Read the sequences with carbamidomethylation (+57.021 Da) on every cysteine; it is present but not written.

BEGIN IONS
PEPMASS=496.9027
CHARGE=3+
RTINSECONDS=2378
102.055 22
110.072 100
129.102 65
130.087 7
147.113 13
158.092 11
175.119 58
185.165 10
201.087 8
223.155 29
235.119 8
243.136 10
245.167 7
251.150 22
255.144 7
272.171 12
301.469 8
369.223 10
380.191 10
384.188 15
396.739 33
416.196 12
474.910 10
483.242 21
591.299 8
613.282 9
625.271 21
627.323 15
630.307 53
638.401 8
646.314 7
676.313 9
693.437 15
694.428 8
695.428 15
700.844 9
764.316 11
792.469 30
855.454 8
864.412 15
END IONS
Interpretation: HLEMNPHFGNHR (99%)
Modifications: none
Mass error: +1.5 ppm
Matched intensity: 53%
Bond coverage: 8 of 11
Observed mass: 1487.686 Da
Order not shown by the fragments: M4-N5, G9-H11
Peaks accounted for: 175.119 -> y1 +R, 483.242 -> y4 +GNH, 630.307 -> y5 +F, 384.188 -> y6(2+) +H, 864.412 -> y7 +P, 676.313 -> y11(2+), 251.150 -> b2 +HL, 380.191 -> b3 +E, 625.271 -> b5 +MN, 158.092 -> y1-17, 613.282 -> y5-17, 223.155 -> a2, 235.119 -> int(PH), 102.055 -> imm(E), 110.072 -> imm(H)

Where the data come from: The material is from Sus scrofa domesticus. Proteolysis was carried out with trypsin. Fragmentation: HCD; instrument: Q Exactive HF.